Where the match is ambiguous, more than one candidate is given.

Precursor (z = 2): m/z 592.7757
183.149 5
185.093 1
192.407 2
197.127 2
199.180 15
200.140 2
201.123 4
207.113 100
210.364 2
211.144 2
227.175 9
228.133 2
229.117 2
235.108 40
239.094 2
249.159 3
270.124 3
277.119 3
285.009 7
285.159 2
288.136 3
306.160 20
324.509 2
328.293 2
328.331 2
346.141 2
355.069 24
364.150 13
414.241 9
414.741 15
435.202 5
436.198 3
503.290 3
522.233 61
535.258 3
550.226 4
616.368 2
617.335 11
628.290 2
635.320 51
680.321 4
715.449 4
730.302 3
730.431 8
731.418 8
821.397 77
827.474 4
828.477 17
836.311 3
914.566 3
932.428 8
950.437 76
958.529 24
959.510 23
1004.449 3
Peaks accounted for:
306.160,y2 +MR
435.202,y3 +Q(deam)
522.233,y4 +S
635.320,y5 +L
821.397,y6 +W
950.437,y7 +E
235.108,b2 +SF
364.150,b3 +E
550.226,b4 +W
932.428,y7-H2O
346.141,b3-H2O
207.113,a2
201.123,int(LS)
277.119,int(FE)
Best match: SFEWLSQ(deam)MR - 99%
Modified residues: deamidation on Q7
Elemental formula: C53H77N13O16S
Monoisotopic mass: 1183.5332 Da
Precursor error: +3.1 ppm
From protein: Cytoplasmic dynein 1 heavy chain 1 (DYNC1H1, Q14204)
Residues: 1835-1843
Protein's organism: Homo sapiens
Observed mass: 1183.537 Da
Residues whose order the peaks leave open: S1-F2, M8-R9

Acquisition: The origin of the sample is Homo sapiens. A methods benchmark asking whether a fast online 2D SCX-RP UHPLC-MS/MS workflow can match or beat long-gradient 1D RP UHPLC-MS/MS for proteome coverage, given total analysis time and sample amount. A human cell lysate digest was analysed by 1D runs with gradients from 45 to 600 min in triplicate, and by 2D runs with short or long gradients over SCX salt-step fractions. Sample conditions: run type: fraction series; material: cell lysate tryptic digest; method: 2D SCX-RP UHPLC-MS/MS, long gradients; fraction: SCX 20 mM salt step. Protease used: trypsin. How were the ions fragmented? By HCD.